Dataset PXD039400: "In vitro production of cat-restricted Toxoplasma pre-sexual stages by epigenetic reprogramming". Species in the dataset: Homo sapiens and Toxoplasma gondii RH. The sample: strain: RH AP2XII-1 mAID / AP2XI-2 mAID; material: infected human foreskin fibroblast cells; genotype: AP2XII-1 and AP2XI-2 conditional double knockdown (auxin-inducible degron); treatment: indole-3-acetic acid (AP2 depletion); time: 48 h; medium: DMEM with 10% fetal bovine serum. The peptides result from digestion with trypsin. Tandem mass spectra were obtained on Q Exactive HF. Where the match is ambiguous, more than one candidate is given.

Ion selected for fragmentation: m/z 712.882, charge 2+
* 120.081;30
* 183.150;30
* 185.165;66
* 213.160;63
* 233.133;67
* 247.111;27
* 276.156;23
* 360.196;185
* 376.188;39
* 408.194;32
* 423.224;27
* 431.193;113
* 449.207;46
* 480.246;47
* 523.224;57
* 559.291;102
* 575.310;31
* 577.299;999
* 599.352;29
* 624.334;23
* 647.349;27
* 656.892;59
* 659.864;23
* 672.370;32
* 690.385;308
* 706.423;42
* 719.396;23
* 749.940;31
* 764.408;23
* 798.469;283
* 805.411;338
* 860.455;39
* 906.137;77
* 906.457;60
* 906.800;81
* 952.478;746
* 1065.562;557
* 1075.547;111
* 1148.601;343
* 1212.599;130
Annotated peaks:
y5 577.30
y8 952.48
y9 1065.56
y10-CH4SO 1148.60
y7 805.41
y6 690.39
b3 360.20
y10 1212.60
int PGFE 431.19
y5-H2O 559.29
a2 185.17
b2 213.16
int M[Oxidation]LFD 523.22
y4 480.25
int LFD 376.19
int M[Oxidation]LF 408.19
y6-H2O 672.37
imm(F) 120.08
y3 423.22
int VM[Oxidation] 247.11
y2 276.16
Call: IVM[Oxidation]LFDLPGFEK (confidence 99%)
Formula: C68H105N13O18S
Matched intensity: 79%
Backbone bonds with an ion: 9 of 11
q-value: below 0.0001
Neutral mass: 1423.749 Da